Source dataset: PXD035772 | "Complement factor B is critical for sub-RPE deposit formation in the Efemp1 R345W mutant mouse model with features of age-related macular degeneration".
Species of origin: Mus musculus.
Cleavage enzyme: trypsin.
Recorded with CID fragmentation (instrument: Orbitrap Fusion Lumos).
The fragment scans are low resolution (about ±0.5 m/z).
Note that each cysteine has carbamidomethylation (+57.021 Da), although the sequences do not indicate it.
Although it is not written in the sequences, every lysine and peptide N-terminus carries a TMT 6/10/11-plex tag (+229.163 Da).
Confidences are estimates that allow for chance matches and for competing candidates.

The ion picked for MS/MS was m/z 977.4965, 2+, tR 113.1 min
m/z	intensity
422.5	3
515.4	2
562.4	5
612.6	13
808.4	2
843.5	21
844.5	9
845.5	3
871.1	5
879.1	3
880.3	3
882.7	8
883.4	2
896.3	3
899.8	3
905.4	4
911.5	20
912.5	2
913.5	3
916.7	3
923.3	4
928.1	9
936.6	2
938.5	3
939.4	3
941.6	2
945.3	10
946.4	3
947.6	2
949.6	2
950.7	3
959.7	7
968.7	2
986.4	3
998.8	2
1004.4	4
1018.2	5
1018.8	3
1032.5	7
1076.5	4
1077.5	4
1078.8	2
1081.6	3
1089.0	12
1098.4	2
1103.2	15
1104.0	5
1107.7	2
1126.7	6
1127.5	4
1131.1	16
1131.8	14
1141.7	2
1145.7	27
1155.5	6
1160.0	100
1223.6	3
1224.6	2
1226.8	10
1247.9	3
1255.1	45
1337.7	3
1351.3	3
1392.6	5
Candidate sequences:
1) SNNYATYYADSVK, probability 40%
Neutral mass: 1952.978 Da
Peak identities:
422.5	3	?
515.4	2	?
562.4	5	y3
612.6	13	?
808.4	2	?
843.5	21	?
844.5	9	?
845.5	3	?
871.1	5	?
879.1	3	?
880.3	3	?
882.7	8	?
883.4	2	?
896.3	3	?
899.8	3	?
905.4	4	?
911.5	20	y6
912.5	2	y6 iso1
913.5	3	?
916.7	3	?
923.3	4	?
928.1	9	?
936.6	2	?
938.5	3	?
939.4	3	?
941.6	2	?
945.3	10	?
946.4	3	?
947.6	2	?
949.6	2	?
950.7	3	?
959.7	7	?
968.7	2	?
986.4	3	?
998.8	2	?
1004.4	4	?
1018.2	5	?
1018.8	3	?
1032.5	7	?
1076.5	4	?
1077.5	4	?
1078.8	2	?
1081.6	3	?
1089.0	12	?
1098.4	2	?
1103.2	15	?
1104.0	5	?
1107.7	2	?
1126.7	6	?
1127.5	4	?
1131.1	16	?
1131.8	14	?
1141.7	2	?
1145.7	27	?
1155.5	6	?
1160.0	100	?
1223.6	3	?
1224.6	2	?
1226.8	10	?
1247.9	3	?
1255.1	45	?
1337.7	3	?
1351.3	3	?
1392.6	5	?